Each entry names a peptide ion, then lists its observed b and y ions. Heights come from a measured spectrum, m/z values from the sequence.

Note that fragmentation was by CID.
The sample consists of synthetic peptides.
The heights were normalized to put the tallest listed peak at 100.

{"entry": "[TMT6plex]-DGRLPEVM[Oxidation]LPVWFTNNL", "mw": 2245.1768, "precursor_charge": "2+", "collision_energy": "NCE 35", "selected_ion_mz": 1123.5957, "mass": [345.197,558.320,608.304,628.847,671.404,677.374,726.908,794.383,819.947,893.452,897.499,922.990,944.005,951.501,990.504,996.568,1001.027,1058.048,1103.588,1143.603,1250.624,1256.687,1353.740,1452.808,1575.788,1638.888,1785.956,1901.994], "intensity": [30,15,10,10,10,5,15,20,35,35,35,5,40,10,40,25,40,100,30,15,10,50,5,45,20,20,5,25], "label": ["b(1)","b(3)","y(5)","b(9)++","b(4)","b(10)++","b(11)++","y(6)","b(12)++","y(7)","b(6)","y(15)++","b(14)++","y(16)++","y(8)","b(7)","b(15)++","b(16)++","y(9)","b(8)","y(10)","b(9)","b(10)","b(11)","y(13)","b(12)","b(13)","y(16)"]}

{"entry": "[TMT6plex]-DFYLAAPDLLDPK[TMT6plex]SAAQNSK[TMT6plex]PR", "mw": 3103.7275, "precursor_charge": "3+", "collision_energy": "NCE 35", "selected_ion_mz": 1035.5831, "mass": [345.197,492.266,655.329,768.413,821.494,839.450,879.007,910.487,935.549,958.563,959.540,992.091,1003.056,1007.540,1098.131,1100.637,1122.567,1133.650,1169.168,1187.669,1225.710,1307.242,1348.735,1380.776,1463.762,1465.815,1641.980], "intensity": [1,1,3,5,100,7,2,13,3,1,2,7,14,3,5,1,4,4,3,2,3,2,1,2,23,3,2], "label": ["b(1)","b(2)","b(3)","b(4)","y(11)++","b(5)","y(12)++","b(6)","y(13)++","y(6)","b(13)++","y(14)++","b(14)++","b(7)","y(16)++","y(8)","b(8)","y(17)++","y(18)++","y(9)","y(19)++","y(20)++","b(10)","y(21)++","b(11)","b(21)++","y(11)"]}

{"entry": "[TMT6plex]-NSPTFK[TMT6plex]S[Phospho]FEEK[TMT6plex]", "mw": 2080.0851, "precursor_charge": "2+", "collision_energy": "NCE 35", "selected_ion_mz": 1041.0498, "mass": [344.213,376.276,431.245,505.318,528.298,567.340,629.346,634.361,653.346,724.373,726.881,776.414,777.404,781.429,788.894,825.931,853.416,869.447,948.428,1133.672,1305.686,1447.739,1452.754,1553.802,1576.781,1650.854,1705.824,1737.886], "intensity": [22,70,30,41,4,2,26,19,6,3,4,45,34,73,14,27,100,25,30,52,9,3,9,23,24,15,16,6], "label": ["b(1)","y(1)","b(2)","y(2)","b(3)","b(6)++","b(4)","y(3)","y(6)++","b(8)++","y(7)++","b(5)","y(8)++","y(4)","b(9)++","y(9)++","b(10)++","y(10)++","y(5)","b(6)","y(6)","b(8)","y(7)","y(8)","b(9)","y(9)","b(10)","y(10)"]}

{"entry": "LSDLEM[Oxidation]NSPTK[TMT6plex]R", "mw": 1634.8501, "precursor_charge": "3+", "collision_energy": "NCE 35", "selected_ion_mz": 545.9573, "mass": [175.119,201.123,316.150,317.216,365.742,409.258,429.234,466.280,532.377,539.797,558.277,604.319,660.861,705.312,718.374,730.477,731.376,761.890], "intensity": [2,7,9,2,16,9,4,11,10,24,2,60,28,2,100,2,3,50], "label": ["y(1)","b(2)","b(3)","y(3)++","y(4)++","y(5)++","b(4)","y(6)++","y(2)","y(7)++","b(5)","y(8)++","y(9)++","b(6)","y(10)++","y(4)","b(11)++","y(11)++"]}